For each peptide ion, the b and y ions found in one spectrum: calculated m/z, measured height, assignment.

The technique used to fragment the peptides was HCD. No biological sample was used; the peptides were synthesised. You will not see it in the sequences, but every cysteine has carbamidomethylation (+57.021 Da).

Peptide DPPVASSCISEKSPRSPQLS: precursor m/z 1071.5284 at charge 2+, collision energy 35
peak(213.0870, 118) = b2
peak(310.1397, 168) = b3
peak(409.2082, 101) = b4
peak(480.2453, 108) = b5
peak(784.4312, 172) = y7
peak(849.9094, 80) = b16^2
peak(867.4280, 118) = y16^2
peak(871.4632, 213) = y8
peak(965.4886, 168) = y18^2
peak(999.5582, 98) = y9
peak(1014.0150, 999) = y19^2
peak(1128.6007, 42) = y10
peak(1215.6328, 125) = y11

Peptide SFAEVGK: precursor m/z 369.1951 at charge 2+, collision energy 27
peak(147.1128, 102) = y1
peak(204.1343, 376) = y2
peak(235.1077, 213) = b2
peak(303.2027, 394) = y3
peak(306.1448, 28) = b3
peak(325.6790, 46) = y6^2
peak(432.2453, 131) = y4
peak(435.1874, 8) = b4
peak(503.2824, 999) = y5
peak(650.3508, 95) = y6

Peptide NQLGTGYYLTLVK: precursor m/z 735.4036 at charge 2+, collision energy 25
peak(147.1128, 99) = y1
peak(243.1088, 946) = b2
peak(246.1812, 45) = y2
peak(356.1928, 376) = b3
peak(359.2653, 38) = y3
peak(413.2143, 51) = b4
peak(460.3130, 64) = y4
peak(514.2620, 31) = b5
peak(571.2834, 13) = b6
peak(573.3970, 47) = y5
peak(614.3528, 24) = y11^2
peak(678.3821, 20) = y12^2
peak(736.4603, 81) = y6
peak(899.5237, 74) = y7
peak(956.5452, 246) = y8
peak(1057.5928, 198) = y9
peak(1114.6143, 999) = y10
peak(1227.6984, 742) = y11